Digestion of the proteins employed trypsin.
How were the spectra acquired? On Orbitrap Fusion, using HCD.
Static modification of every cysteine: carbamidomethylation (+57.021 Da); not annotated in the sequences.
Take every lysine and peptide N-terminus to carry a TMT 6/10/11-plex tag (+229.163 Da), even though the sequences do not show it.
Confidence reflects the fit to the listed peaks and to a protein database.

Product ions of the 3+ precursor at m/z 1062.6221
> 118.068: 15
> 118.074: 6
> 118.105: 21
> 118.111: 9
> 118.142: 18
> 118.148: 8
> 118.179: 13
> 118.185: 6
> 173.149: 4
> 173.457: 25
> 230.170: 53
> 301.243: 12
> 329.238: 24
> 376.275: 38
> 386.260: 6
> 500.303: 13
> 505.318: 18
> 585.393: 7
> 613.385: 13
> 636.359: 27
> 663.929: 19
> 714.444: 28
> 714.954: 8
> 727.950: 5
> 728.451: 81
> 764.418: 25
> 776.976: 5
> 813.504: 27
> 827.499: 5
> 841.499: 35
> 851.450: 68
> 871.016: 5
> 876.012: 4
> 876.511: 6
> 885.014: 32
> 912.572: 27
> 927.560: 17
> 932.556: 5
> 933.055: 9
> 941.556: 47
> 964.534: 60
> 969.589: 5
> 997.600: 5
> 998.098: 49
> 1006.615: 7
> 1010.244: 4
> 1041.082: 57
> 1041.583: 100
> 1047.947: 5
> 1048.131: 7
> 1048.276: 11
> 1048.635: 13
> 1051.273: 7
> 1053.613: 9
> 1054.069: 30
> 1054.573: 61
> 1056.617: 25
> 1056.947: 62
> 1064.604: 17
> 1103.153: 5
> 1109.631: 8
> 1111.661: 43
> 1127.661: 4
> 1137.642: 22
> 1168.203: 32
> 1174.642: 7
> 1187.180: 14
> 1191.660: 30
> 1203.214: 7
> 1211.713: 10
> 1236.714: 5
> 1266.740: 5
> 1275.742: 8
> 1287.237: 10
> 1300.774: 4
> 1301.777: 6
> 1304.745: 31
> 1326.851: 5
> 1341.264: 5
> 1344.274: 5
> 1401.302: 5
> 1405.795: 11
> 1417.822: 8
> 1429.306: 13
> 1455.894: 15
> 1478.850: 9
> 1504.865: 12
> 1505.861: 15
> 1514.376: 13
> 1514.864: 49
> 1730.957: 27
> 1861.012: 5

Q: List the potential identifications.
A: VGNLTVVGKEPESILQVLSQMEK
ID confidence: 0.99

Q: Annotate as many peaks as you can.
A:
intact tag	230.170
a1	301.243
b1	329.238
y1	376.275
b2	386.260
b3	500.303
y2	505.318
a4	585.393
b4	613.385
y3	636.359
b9++	663.929
b10++	728.451
y4	764.418
b11++	776.976
b6	813.504
b12++	841.499
y5	851.450
b13-H2O++	876.012
b13-H2O++ iso1	876.511
b13++	885.014
b7	912.572
b14-H2O++	932.556
b14-H2O++ iso1	933.055
b14++	941.556
y6	964.534
b8	969.589
b15++	998.098
b16-NH3++	1053.613
prec-H2O+++	1056.617
prec-NH3+++	1056.947
b17-NH3++	1103.153
b17++	1111.661
y16++	1137.642
b18++	1168.203
y8-NH3	1174.642
y17++	1187.180
y8	1191.660
b19-NH3++	1203.214
b19++	1211.713
y18++	1236.714
b20-H2O++	1266.740
b20++	1275.742
y19++	1287.237
y9	1304.745
b9	1326.851
b21++	1341.264
b22++	1405.795
y10	1417.822
y22++	1429.306
b10	1455.894
y11	1504.865
y11 iso1	1505.861
y13	1730.957

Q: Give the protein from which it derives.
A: Aspartate aminotransferase, cytoplasmic (GOT1, P17174), residues 268 to 290.

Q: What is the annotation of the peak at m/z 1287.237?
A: m/z 1287.237 = y19++; the last 19 residues (TVVGKEPESILQVLSQMEK), charge 2+.